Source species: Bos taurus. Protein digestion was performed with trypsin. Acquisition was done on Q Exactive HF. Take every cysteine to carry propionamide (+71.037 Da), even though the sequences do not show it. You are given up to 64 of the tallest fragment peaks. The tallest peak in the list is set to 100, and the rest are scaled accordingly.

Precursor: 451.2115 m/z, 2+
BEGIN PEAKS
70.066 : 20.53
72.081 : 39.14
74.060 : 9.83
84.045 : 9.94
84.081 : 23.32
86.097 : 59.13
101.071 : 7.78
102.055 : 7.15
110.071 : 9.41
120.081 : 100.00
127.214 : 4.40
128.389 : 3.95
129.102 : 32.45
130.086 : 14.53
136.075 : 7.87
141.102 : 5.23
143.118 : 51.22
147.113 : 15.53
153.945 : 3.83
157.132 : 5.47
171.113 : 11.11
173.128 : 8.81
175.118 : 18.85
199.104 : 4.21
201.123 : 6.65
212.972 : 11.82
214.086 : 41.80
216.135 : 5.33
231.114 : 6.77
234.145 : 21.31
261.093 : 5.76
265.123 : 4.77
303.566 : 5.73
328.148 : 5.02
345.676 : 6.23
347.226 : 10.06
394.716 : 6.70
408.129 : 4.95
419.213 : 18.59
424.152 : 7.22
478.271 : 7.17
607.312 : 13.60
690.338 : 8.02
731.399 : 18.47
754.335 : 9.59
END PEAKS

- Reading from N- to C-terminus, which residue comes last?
  K, that is, lysine.

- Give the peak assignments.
  * 147.113 = y1
* 234.145 = y2
* 347.226 = y3
* 478.271 = y4
* 607.312 = y5
* 424.152 = b3
* 129.102 = y1-H2O
* 130.086 = y1-NH3
* 216.135 = y2-H2O
* 231.114 = b2-CH4SO
* 419.213 = precursor-CH4SO^2+
* 84.045 = imm E-H2O
* 84.081 = imm K-NH3
* 86.097 = imm L/I
* 102.055 = imm E
* 120.081 = imm F

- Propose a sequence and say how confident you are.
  {"FM[+15.9949]EMLSK": 0.99}